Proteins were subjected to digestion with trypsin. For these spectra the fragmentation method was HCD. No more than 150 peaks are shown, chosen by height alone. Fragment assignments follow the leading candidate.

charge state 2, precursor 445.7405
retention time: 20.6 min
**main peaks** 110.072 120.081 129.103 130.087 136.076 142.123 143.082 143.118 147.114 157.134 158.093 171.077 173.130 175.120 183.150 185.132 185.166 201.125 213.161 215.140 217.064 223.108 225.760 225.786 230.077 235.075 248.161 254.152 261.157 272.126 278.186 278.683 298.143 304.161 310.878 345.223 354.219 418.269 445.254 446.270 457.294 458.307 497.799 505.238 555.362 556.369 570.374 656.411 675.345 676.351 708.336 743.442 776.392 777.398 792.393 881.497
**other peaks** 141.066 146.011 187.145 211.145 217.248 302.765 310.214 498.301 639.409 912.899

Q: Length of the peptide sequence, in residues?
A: Its length is 8 residues.

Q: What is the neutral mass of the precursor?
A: A neutral mass of 889.466 Da follows from (m/z − 1.00728) × 2.

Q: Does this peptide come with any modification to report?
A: Yes, the peptide bears oxidation on M1.

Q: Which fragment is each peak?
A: y1-NH3 (158.093) | b2-CH4SO (171.077) | y1 (175.120) | b2-H2O (217.064) | b2 (235.075) | b3-CH4SO (272.126) | y5(2+) (278.186) | internal PIV (310.214) | y3 (345.223) | y4 (458.307) | y5 (555.362) | y5 M+1 (556.369) | y6 (656.411) | y7 (743.442)

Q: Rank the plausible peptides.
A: M(+15.99)STPIVAR - very strong